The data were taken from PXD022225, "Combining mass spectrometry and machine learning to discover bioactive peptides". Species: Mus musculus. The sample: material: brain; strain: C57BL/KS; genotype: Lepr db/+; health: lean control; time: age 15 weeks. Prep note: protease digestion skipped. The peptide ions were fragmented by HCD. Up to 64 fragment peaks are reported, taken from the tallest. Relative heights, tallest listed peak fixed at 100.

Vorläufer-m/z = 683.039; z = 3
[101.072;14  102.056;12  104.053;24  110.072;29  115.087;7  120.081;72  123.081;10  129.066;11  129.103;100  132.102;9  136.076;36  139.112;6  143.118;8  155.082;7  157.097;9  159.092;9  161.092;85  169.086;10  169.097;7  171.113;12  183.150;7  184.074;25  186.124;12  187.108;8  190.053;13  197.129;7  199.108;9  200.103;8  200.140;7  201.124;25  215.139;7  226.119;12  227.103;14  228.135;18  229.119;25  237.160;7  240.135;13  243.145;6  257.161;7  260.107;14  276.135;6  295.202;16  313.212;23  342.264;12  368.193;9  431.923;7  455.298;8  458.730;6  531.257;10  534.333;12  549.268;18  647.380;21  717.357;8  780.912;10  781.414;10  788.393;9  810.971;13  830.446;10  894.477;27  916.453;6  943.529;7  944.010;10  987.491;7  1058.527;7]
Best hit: GKDFTPAAQAAFQKVVAGVAA [high]
Molecular formula: C93H147N25O27
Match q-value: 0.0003
Protein: Beta-globin (Hbb-bs, A8DUK4)
Position in protein: 120-140
Organism: Mus musculus
Measured neutral mass: 2046.095 Da
Residues whose order the peaks leave open: G1-K2, D3-T5, P6-A7, F12-V15, A17-G18
Fragment matches:
101.072 → imm Q
120.081 → imm F
161.092 → y2
169.097 → b2-NH3
186.124 → b2
228.135 → int. VAG
240.135 → int. PAA
368.193 → int. PAAQ
455.298 → int. QKVV
458.730 → b9++
531.257 → b5-H2O
549.268 → b5
717.357 → b7
780.912 → b15++
781.414 → b15++ isotope
788.393 → b8
830.446 → b16++
894.477 → b18++
916.453 → b9
944.010 → b19++
987.491 → b10
1058.527 → b11